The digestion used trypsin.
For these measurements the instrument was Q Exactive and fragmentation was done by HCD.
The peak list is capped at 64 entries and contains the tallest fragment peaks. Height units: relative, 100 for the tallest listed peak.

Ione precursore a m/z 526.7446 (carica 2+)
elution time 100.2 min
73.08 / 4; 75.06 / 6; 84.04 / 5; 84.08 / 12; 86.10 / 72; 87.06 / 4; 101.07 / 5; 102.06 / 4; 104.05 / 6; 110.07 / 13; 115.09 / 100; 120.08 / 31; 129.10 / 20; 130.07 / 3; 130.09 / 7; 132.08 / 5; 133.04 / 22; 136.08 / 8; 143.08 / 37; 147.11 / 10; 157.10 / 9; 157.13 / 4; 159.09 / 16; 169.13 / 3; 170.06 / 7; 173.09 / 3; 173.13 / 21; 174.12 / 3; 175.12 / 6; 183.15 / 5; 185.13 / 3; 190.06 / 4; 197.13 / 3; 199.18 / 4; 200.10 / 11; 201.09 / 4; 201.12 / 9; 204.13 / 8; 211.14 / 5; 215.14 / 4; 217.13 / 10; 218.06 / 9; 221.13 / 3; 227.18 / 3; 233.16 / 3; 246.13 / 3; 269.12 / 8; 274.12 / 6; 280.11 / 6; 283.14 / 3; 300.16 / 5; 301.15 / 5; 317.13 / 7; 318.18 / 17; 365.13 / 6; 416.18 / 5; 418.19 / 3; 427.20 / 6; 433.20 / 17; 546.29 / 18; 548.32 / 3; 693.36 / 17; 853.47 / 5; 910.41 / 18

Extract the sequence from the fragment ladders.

The precursor sits at m/z 526.7446 with charge 2+, so the neutral mass is 1051.475 Da.

From the C-terminus, the y series, with water plus one proton (19.018) as its origin:
y1 147.11: +128.09 = K
y2 204.13: +57.02 = G
y3 318.18: +114.05 = N
y4 433.20: +115.02 = D
y5 546.29: +113.09 = L/I
y6 693.36: +147.07 = F
y8 910.41: +217.05 = perhaps C(+57.02) + G (order unknown)
Remaining mass between the last y ion and MH+: 142.07 = a gap consistent with A + A

The b ions, taken from the N-terminus, build up from a proton (1.007):
b 143.08: +142.07 = a gap consistent with A + A
b 200.10: +57.02 = G

Joining the ladders at b 200.10 and y 693.36: 160.03 = C(+57.02)

Result: (142.07 Da)GC[+57.0215]FLDNGK, incomplete where a mass is shown. L is written for L/I.

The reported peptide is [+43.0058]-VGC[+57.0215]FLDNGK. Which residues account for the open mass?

142.07 = [+43.0058]-V (calculated 142.074)
Calculated mass 1051.476 Da; observed 1051.475 Da.

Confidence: very likely, 85%
Fragment ions:
115.09,a1
86.10,immonium L/I
143.08,b1
120.08,immonium F
133.04,immonium C(cam)
129.10,y1-H2O
910.41,y8
546.29,y5
433.20,y4
318.18,y3
693.36,y6
84.08,immonium K-NH3
200.10,b2
147.11,y1
218.06,int(GC[+57.0215])
204.13,y2
130.09,y1-NH3
427.20,y7++
365.13,int(GC[+57.0215]F)
301.15,y3-NH3
416.18,y4-NH3
87.06,immonium N
190.06,int(GC[+57.0215]-CO)
418.19,y7-H2O++